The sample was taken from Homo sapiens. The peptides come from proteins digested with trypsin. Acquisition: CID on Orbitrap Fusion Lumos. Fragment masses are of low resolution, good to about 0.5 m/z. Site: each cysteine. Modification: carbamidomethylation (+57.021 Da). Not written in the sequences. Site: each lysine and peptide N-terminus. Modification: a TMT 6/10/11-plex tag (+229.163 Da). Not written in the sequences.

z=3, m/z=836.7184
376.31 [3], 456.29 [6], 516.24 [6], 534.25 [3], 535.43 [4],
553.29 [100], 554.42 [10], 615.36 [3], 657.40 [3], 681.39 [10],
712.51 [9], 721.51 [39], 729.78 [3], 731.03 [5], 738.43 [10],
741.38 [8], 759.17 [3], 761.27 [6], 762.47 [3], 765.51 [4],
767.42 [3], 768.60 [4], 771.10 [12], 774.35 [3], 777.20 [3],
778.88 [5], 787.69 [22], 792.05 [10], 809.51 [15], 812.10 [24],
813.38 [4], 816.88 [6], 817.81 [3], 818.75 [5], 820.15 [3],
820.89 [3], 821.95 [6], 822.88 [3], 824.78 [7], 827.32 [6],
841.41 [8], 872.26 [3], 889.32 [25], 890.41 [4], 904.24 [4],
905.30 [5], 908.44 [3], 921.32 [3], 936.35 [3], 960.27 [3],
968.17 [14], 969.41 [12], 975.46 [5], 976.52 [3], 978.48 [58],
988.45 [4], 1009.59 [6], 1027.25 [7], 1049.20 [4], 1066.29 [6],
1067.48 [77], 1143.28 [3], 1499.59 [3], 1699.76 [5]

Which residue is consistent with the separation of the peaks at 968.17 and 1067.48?
With a residue mass of 99.07, valine (V) matches the gap of 99.31.

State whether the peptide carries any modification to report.
Yes, the peptide carries phosphorylation on S3.

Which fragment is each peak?
456.29	y4
553.29	y5
681.39	y6
809.51	y7
908.44	y8
1009.59	y9
721.51	y13++
771.10	y14++
968.17	b6
1067.48	b7
1499.59	b11
1699.76	b13
978.48	b15++
712.51	y13-H2O++
792.05	b12-H2O++
841.41	b13-H2O++
741.38	b5-H3PO4 or b11-H2O++
554.42	y5 13C

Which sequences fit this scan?
DDS(ph)PDEVPSTFTVQQPPPSR, probability 99%

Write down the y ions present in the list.
y4, y5, y6, y7, y8, y9, y13 and y14.

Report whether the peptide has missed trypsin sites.
No.